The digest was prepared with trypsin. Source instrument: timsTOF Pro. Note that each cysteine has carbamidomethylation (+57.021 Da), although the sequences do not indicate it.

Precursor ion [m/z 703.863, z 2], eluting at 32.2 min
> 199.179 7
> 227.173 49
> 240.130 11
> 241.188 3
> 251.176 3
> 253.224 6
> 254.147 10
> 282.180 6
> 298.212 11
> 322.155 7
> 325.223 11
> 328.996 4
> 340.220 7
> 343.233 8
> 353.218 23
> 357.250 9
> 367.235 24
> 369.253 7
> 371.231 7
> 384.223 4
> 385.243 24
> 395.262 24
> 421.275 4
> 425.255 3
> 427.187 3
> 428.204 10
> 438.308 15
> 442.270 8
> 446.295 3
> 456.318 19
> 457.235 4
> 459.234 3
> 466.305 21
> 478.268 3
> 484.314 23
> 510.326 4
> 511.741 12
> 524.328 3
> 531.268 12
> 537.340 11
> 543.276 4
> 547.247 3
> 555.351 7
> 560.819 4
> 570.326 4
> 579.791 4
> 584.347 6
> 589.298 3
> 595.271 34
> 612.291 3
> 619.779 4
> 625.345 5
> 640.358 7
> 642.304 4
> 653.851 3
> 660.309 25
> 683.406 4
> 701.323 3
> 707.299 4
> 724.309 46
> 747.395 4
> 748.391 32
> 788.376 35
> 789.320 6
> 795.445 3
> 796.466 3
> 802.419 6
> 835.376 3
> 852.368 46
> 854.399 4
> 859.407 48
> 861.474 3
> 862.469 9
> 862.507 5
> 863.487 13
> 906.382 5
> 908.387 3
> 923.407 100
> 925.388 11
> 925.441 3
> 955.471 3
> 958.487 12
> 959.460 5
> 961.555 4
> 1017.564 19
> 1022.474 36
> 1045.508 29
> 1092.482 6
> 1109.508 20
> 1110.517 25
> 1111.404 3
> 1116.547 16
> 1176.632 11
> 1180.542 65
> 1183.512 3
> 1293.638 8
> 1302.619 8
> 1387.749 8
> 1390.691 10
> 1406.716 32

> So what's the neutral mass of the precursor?
First m/z − 1.00728, then × 2: 1405.711 Da.

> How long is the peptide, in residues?
12 residues long.

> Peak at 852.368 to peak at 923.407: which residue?
Subtraction gives 71.039, which matches the residue mass of alanine (A) (71.037).

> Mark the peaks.
199.179 (a2), 227.173 (b2), 298.212 (b3), 322.155 (y2), 357.250 (a4), 367.235 (b4-H2O), 371.231 (int(LASV)), 385.243 (b4), 456.318 (a5), 466.305 (b5-H2O), 484.314 (b5), 511.741 (y8^2), 531.268 (y4-CH4SO), 537.340 (b6-H2O), 555.351 (b6), 595.271 (y4), 660.309 (y5-CH4SO), 683.406 (b7), 724.309 (y5), 788.376 (y6-CH4SO), 852.368 (y6), 859.407 (y7-CH4SO), 906.382 (y7-NH3), 923.407 (y7), 1022.474 (y8), 1045.508 (y9-CH4SO), 1092.482 (y9-NH3), 1109.508 (y9), 1110.517 (y9 M+1), 1116.547 (y10-CH4SO), 1180.542 (y10), 1293.638 (y11), 1406.716 (p)

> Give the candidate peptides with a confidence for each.
LLASVAQECLM[Oxidation]R (near certain)

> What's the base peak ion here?
The m/z 923.407 peak is y7, meaning the last 7 residues (AQECLMR), charge 1+.

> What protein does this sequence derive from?
Acyl-CoA thioesterase 2 (CCNA_03764, A0A0H3CDZ4), residues 270 to 281.

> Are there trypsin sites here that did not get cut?
No missed sites.